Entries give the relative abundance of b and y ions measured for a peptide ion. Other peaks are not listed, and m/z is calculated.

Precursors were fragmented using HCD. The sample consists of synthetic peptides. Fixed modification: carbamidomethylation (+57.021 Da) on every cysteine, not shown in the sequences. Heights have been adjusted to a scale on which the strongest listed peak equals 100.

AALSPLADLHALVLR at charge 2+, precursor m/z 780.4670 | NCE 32
143.081	9	b2
175.119	7	y1
256.166	22	b3
288.203	6	y2
343.198	14	b4
387.271	6	y3
411.271	4	y7 2+
440.250	3	b5
468.785	3	y8 2+
500.355	7	y4
504.303	10	y9 2+
553.334	1	b6
560.846	8	y10 2+
571.393	15	y5
609.372	92	y11 2+
624.372	2	b7
652.888	38	y12 2+
708.452	28	y6
709.430	6	y13 2+
744.948	2	y14 2+
821.536	23	y7
936.562	30	y8
989.541	2	b10
1007.600	35	y9
1060.579	2	b11
1120.684	18	y10
1173.663	3	b12
1217.736	100	y11
1304.769	26	y12
1417.853	2	y13

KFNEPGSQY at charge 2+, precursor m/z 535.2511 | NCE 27
182.081	100	y1
276.171	5	b2
308.658	2	b5 2+
310.140	18	y2
337.169	8	b6 2+
380.685	18	b7 2+
390.214	11	b3
397.172	4	y3
444.714	4	b8 2+
454.193	2	y4
519.256	78	b4
551.246	96	y5
616.309	6	b5
673.330	46	b6
760.362	63	b7
888.421	87	b8

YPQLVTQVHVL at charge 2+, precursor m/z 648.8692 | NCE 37
132.102	12	y1
231.170	14	y2
261.123	45	b2
368.229	100	y3
389.182	48	b3
467.298	21	y4
502.266	34	b4
533.788	18	b9 2+
567.338	21	y10 2+
595.356	9	y5
601.334	20	b5
696.404	44	y6
702.382	10	b6
795.472	43	y7
830.441	18	b7
908.556	49	y8
929.509	24	b8
1036.615	10	y9

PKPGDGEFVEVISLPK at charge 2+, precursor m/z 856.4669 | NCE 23
226.155	27	b2
244.166	15	y2
444.282	3	y4
495.256	6	b5
557.366	1	y5
678.346	2	b13 2+
681.320	2	b7
734.888	3	b14 2+
743.893	100	y14 2+
785.477	2	y7
807.940	3	y15 2+
1031.614	2	y9
1155.568	1	b11
1217.678	5	y11
1268.652	2	b12
1468.768	8	b14
1486.779	30	y14

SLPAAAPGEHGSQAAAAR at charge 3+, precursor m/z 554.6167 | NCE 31
175.119	5	y1
201.123	13	b2
298.176	2	b3
388.230	3	y4
434.723	7	y9 2+
459.267	3	y5
527.755	3	y11 2+
576.281	100	y12 2+
587.326	3	y6
611.800	26	y13 2+
647.318	51	y14 2+
674.358	4	y7
682.837	45	y15 2+
731.363	60	y16 2+
731.379	60	y8
868.438	5	y9
1054.502	3	y11
1151.555	9	y12

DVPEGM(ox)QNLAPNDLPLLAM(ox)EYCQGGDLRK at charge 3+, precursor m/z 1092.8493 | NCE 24
147.113	3	y1
312.155	2	b3
387.217	19	y7 2+
416.298	9	y3
548.764	3	y9 2+
613.285	3	y10 2+
645.255	6	b6
645.368	4	y6
722.321	6	y12 2+
778.863	6	y13 2+
883.932	25	y15 2+
887.356	2	b8
933.457	4	y8
940.474	12	y16 2+
1055.009	2	y18 2+
1071.478	14	b10
1096.520	3	y9
1103.535	100	y19 2+
1139.054	53	y20 2+
1195.596	15	y21 2+
1252.617	13	y22 2+
1316.646	12	y23 2+
1390.164	5	y24 2+
1418.675	14	y25 2+
1443.635	5	y12
1483.196	2	y26 2+
1531.723	6	y27 2+